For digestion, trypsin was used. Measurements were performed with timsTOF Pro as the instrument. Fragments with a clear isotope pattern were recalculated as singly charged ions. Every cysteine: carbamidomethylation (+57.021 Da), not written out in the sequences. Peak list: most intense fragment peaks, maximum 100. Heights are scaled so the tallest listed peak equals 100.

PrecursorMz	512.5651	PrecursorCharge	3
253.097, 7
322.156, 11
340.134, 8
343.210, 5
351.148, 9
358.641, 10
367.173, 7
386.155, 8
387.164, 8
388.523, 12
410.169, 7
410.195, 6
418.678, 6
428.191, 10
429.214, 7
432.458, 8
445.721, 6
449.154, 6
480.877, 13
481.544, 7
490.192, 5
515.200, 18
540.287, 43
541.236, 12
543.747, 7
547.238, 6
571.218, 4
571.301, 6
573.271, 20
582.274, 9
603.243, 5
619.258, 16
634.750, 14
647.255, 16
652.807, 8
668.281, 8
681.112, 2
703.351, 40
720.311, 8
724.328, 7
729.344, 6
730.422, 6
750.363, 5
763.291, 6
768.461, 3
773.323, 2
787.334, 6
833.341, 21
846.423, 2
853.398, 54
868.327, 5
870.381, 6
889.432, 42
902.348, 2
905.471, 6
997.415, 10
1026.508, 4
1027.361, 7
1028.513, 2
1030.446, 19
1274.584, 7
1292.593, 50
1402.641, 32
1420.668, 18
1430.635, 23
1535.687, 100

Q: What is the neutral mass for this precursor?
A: Mass (neutral) 1534.673 Da, computed as (m/z − 1.00728) × 3.

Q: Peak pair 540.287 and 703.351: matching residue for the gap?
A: A gap of 163.064 fits tyrosine (Y), residue mass 163.063.

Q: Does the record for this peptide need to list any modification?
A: The answer is no.

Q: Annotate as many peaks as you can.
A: 540.287 y4, 703.351 y5, 889.432 y6, 1026.508 y7, 582.274 y8²⁺, 388.523 y8³⁺, 1292.593 y9, 1420.668 y10, 647.255 b5, 833.341 b6, 573.271 y8-H2O²⁺, 1274.584 y9-H2O, 1402.641 y10-H2O, 490.192 b7-NH3²⁺, 619.258 a5, 1535.687 parent

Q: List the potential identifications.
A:
* DQEHHWYLHDR [0.99]